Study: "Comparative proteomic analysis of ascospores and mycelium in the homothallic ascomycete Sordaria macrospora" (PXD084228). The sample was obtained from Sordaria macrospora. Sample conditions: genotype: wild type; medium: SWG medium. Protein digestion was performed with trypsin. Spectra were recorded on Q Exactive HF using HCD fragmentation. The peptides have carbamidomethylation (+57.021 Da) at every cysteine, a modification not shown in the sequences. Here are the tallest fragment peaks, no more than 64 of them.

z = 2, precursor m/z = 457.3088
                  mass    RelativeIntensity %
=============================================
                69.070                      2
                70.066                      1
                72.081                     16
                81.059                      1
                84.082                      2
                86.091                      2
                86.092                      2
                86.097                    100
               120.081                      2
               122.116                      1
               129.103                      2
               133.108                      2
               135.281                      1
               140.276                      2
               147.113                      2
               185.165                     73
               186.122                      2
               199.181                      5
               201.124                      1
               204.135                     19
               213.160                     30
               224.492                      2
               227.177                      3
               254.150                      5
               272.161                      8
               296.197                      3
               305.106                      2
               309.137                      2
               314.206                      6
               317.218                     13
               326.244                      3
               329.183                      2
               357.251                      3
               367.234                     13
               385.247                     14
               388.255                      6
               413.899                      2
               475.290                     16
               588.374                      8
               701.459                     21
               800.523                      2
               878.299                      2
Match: IVLLSAIGK
ID confidence: near certain
Not ruled out: n/a
Modifications: none
Elemental formula: C43H80N10O11
Calculated mass: 912.6008 Da
Mass error: +2.5 ppm
Matched intensity: 90%
Organism: Sordaria macrospora
Order not shown by the fragments: none
Fragment matches:
86.10 imm L/I
185.17 a2
213.16 b2
701.46 y7
204.14 y2
475.29 y5
72.08 imm V
385.25 LLSA internal
317.22 y3
588.37 y6
272.16 LSA internal
314.21 LLS internal
388.26 y4
254.15 LSA-18 internal
199.18 LL-28 internal
326.24 b3
227.18 LL internal
296.20 LLS-18 internal
800.52 y8
147.11 y1
84.08 imm K-17
129.10 y1-18
186.12 y2-18
329.18 SAIG internal
201.12 LS internal